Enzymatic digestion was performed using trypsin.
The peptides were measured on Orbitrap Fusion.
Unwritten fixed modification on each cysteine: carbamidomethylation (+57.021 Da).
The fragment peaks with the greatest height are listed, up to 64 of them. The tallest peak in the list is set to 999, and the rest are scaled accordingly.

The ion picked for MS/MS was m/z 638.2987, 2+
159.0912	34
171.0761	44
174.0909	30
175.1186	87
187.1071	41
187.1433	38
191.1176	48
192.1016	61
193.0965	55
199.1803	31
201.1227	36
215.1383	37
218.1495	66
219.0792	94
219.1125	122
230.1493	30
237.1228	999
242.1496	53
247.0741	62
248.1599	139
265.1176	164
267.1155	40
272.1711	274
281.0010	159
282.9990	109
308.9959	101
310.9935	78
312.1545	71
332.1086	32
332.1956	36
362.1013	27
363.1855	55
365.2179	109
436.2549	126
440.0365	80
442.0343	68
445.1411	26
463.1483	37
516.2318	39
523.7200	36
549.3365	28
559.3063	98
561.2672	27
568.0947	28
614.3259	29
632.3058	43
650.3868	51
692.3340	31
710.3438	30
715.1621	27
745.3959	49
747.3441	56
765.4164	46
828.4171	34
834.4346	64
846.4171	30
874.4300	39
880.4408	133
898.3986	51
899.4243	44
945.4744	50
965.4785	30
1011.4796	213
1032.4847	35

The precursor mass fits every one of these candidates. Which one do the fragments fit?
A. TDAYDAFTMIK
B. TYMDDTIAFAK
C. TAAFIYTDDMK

B, i.e. TYMDDTIAFAK.

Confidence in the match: 99%
Identified fragments: a(2) at 237.1228, y(9) at 1011.4796, b(2) at 265.1176, y(8) at 880.4408, y(4) at 436.2549, y(3) at 365.2179, y(2) at 218.1495, y(6) at 650.3868, y(7) at 765.4164, internal MDDT at 463.1483, y(2)-NH3 at 201.1227, internal IAF at 332.1956, internal DDT at 332.1086, y(5) at 549.3365, internal MDD at 362.1013